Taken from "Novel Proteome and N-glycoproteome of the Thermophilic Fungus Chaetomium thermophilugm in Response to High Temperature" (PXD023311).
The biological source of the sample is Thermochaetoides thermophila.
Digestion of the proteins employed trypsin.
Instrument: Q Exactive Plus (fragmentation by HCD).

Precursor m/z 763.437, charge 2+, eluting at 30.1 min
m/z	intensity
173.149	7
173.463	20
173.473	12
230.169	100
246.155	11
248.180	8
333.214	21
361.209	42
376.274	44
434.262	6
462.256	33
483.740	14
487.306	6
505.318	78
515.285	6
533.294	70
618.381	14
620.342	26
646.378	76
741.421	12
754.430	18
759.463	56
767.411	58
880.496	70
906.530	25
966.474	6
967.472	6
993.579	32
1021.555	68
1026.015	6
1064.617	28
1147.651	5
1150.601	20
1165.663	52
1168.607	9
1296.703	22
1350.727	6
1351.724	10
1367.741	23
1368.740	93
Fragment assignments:
376.274: y1 +K[TMT6plex]
505.318: y2 +E
620.342: y3 +D
767.411: y4 +F
880.496: y5 +L
993.579: y6 +I
1064.617: y7 +A
1165.663: y8 +T
361.209: b1 +[TMT6plex]-M
462.256: b2 +T
533.294: b3 +A
646.378: b4 +I
759.463: b5 +L
906.530: b6 +F
1021.555: b7 +D
1150.601: b8 +E
487.306: y2-H2O
1147.651: y8-H2O
515.285: b3-H2O
333.214: a1
434.262: a2
618.381: a4
754.430: prec-H2O 2+
230.169: tag ion
Proposed peptide: [TMT6plex]-MTAILFDEK[TMT6plex]
Assignment confidence: 99%
Close rivals: none
PTMs: a TMT 6/10/11-plex tag on the N-terminus and a TMT 6/10/11-plex tag on K9 | Chemical formula: C64[13C]8H118N12[15N]2O19S | Calculated monoisotopic mass: 1524.8627 Da | Explained intensity: 78% | Protein's organism: Chaetomium thermophilum | Order not fixed by the main ion series: none